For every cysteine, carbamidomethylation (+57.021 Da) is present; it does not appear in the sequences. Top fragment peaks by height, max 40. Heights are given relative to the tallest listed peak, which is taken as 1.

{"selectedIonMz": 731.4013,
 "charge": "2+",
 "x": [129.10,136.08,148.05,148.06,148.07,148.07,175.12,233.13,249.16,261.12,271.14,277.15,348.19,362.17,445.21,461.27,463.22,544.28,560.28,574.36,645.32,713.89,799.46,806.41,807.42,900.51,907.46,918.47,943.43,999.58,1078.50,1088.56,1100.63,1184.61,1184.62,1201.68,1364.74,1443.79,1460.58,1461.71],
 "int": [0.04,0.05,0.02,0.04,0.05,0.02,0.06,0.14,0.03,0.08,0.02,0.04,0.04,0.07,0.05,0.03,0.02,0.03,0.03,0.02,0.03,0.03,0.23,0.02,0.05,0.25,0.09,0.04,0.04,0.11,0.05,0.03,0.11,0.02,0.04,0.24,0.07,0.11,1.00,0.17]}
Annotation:
348.19: y3 +NSK
461.27: y4 +I
574.36: y5 +I
799.46: y7 +PQ
900.51: y8 +T
999.58: y9 +V
1100.63: y10 +T
1201.68: y11 +T
1364.74: y12 +Y
261.12: b2 +PY
362.17: b3 +T
463.22: b4 +T
129.10: y1-H2O
445.21: b4-H2O
544.28: b5-H2O
645.32: b6-H2O
233.13: a2
136.08: immonium Y
Peptide call: PYTTVTPQIINSK [0.99]
Modified residues: none
Formula: C66H108N16O21
Precursor error: +0.4 ppm
Matched intensity: 44%
Cleavages seen: 9 of 12
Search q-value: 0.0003
Protein's organism: Mus musculus
Neutral mass: 1460.788 Da
Peptide ends: one end was not made by the enzyme
Residues whose order the peaks leave open: P7-Q8, N11-K13

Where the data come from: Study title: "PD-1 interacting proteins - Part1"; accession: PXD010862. Species: Mus musculus. Conditions of this sample: material: CD4+ effector T cells; extract: Strep-Tactin affinity purification of PD-1 complexes. Digestion: trypsin. What were the spectra measured on? Orbitrap Fusion Lumos. The software merged each recognised isotope cluster into one peak at charge 1.